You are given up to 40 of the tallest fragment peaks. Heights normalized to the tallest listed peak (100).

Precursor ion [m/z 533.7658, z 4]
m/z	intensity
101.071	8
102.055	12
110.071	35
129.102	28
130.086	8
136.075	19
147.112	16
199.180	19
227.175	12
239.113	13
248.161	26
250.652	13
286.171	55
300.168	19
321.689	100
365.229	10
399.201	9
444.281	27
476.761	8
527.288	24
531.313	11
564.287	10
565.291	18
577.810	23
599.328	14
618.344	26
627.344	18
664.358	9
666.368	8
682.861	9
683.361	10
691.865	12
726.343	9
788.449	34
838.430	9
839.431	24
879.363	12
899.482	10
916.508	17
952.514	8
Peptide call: HKVYAC(+47.98)EVTHQGLSSPVTK
Conf.: probable, 90%
Close rivals: none in contention
PTMs: trioxidation on C6 | Mass error: -1.3 ppm | Observed mass: 2131.034 Da | Order not shown by the fragments: H1-V3, Y4-A5, G12-L13, P16-V17
Matched peaks:
110.071: immonium H
788.449: y8
129.102: y1-H2O
444.281: y4
618.344: y6
248.161: y2
527.288: y10^2
577.810: y11^2
300.168: b5^2
136.075: immonium Y
627.344: y12^2
916.508: y9
147.112: y1
599.328: b5
239.113: int TH
691.865: y13^2
102.055: immonium E
879.363: b7
531.313: y5
365.229: b3
683.361: y13-H2O^2 isotope
899.482: y9-NH3
682.861: y13-H2O^2
130.086: y1-NH3
101.071: immonium Q

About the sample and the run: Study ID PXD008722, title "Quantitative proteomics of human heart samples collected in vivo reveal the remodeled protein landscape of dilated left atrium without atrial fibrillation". Species sampled: Homo sapiens. The digesting enzyme was trypsin. Recorded with HCD fragmentation (instrument: Q Exactive).